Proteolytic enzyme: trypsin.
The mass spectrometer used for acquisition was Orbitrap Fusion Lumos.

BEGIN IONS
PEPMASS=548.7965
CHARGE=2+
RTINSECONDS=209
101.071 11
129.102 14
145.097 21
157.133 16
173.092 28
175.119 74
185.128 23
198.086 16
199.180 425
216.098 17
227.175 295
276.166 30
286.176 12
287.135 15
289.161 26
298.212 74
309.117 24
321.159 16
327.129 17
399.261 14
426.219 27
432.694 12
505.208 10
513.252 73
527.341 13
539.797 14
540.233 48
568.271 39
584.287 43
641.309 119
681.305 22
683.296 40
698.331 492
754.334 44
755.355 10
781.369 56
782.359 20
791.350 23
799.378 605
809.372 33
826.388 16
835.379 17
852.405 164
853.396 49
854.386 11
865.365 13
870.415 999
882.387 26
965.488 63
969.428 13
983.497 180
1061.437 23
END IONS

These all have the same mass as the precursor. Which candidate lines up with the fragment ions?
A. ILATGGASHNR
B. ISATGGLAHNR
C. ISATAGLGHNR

A, ILATGGASHNR.

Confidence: 0.99
Peaks accounted for:
145.10,int AT-CO
157.13,int LA-CO
173.09,int AT
175.12,y(1)
185.13,int LA
198.09,int TGG-H2O
199.18,a(2)
216.10,int TGG
227.18,b(2)
286.18,int LAT
287.14,int ATGG
289.16,y(2)
298.21,b(3)
321.16,y(6)(2+)
399.26,b(4)
426.22,y(3)
513.25,y(4)
584.29,y(5)
641.31,y(6)
681.31,y(7)-NH3
698.33,y(7)
781.37,y(8)-H2O
782.36,y(8)-NH3
799.38,y(8)
852.41,y(9)-H2O
853.40,y(9)-NH3
870.42,y(9)
965.49,y(10)-H2O
983.50,y(10)